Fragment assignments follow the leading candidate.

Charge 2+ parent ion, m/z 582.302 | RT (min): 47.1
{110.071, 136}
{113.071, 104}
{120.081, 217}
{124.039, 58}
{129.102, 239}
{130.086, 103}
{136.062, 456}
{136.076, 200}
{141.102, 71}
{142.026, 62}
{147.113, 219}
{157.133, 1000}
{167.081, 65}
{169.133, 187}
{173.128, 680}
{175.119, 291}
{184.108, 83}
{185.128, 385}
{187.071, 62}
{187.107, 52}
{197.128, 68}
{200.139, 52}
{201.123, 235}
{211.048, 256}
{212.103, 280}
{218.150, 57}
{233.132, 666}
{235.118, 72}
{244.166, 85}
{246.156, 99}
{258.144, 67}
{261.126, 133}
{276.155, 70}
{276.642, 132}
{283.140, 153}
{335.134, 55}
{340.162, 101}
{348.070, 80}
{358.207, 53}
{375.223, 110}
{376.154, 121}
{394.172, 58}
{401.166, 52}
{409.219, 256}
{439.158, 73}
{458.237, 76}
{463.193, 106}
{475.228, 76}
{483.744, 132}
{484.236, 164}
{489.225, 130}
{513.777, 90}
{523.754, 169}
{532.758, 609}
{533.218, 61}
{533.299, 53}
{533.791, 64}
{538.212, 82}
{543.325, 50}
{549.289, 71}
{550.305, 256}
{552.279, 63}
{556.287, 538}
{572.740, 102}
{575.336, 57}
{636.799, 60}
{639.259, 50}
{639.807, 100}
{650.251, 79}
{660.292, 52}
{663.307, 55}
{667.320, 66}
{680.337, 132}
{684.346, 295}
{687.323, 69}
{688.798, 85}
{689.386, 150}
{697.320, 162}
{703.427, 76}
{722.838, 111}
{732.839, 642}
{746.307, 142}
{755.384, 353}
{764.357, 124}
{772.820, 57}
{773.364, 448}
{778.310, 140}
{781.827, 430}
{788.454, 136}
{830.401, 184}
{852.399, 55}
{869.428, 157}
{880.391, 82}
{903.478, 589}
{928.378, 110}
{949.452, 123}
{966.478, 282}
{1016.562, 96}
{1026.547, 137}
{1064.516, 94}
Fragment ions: 147.113 = y1 +K | 276.155 = y2 +E | 375.223 = y3 +V | 575.336 = y5 +TV | 689.386 = y6 +N | 788.454 = y7 +V | 903.478 = y8 +D | 1016.562 = y9 +I | 261.126 = b2 +M(ox)I | 376.154 = b3 +D | 129.102 = y1-H2O | 130.086 = y1-NH3 | 258.144 = y2-H2O | 197.128 = b2-CH4SO | 233.132 = a2 | 550.305 = p-CH4SO 2+
Peptide matches:
  M(ox)IDVNTVVEK, 99%
PTMs: oxidation on M1; Calculated monoisotopic mass: 1162.5904 Da; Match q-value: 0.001; Source protein: UDP-N-acetyl-D-glucosamine 6-dehydrogenase (wbpA, G3XD94); Protein's organism: Pseudomonas aeruginosa; Neutral mass: 1162.589 Da; Order not shown by the fragments: T6-V7

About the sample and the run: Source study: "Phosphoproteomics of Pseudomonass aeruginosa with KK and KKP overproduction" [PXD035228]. Taxon: Pseudomonas aeruginosa PAO1. Recorded for this sample: strain: PAO1; genotype: overexpression of pfkA-pfkB-pfpC (KKP) from pHERD20T; treatment: L-arabinose induction; medium: LB with ampicillin. Protease: trypsin. These are HCD spectra acquired on Q Exactive HF.